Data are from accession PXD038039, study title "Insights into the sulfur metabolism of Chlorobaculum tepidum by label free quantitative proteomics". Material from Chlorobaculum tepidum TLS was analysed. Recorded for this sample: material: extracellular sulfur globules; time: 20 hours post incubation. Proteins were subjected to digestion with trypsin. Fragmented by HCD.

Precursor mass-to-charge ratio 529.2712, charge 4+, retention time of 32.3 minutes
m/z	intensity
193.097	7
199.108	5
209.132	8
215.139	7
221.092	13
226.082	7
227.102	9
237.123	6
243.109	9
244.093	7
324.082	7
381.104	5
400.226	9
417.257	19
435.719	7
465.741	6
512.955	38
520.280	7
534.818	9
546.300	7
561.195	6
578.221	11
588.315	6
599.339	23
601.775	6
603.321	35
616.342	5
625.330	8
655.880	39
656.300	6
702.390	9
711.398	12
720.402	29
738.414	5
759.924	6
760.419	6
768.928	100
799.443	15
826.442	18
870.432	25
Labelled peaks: a_2 (193.10); internal PE-28 (199.11); y_4(2+) (209.13); b_2 (221.09); internal PE (227.10); internal NQ (243.11); internal QD (244.09); y_8(2+) (400.23); y_4 (417.26); y_14(3+) (512.96); y_10(2+) (534.82); y_5 (546.30); b_5-17 (561.20); b_5 (578.22); y_11(2+) (599.34); b_10(2+) (601.78); y_6 (603.32); internal PEIER (625.33); y_12(2+) (655.88); y_7 (702.39); y_13-18(2+) (711.40); y_13(2+) (720.40); internal PEIERI (738.41); y_14-18(2+) (759.92); y_14-17(2+) (760.42); y_14(2+) (768.93); y_8 (799.44); y_15(2+) (826.44)
Ranked matches:
- YGNQDPEIERIPVGEGGKR (prob. 99%)
Modifications: none
Elemental formula: C90H144N28O31
Error: +0.2 ppm
Bond coverage: 13 of 18
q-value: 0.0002
Source protein: Uncharacterized protein (CT0291, Q8KFN1)
Residues: 138-156
Organism: Chlorobaculum tepidum
Order not shown by the fragments: Y1-G2, N3-Q4, G16-R19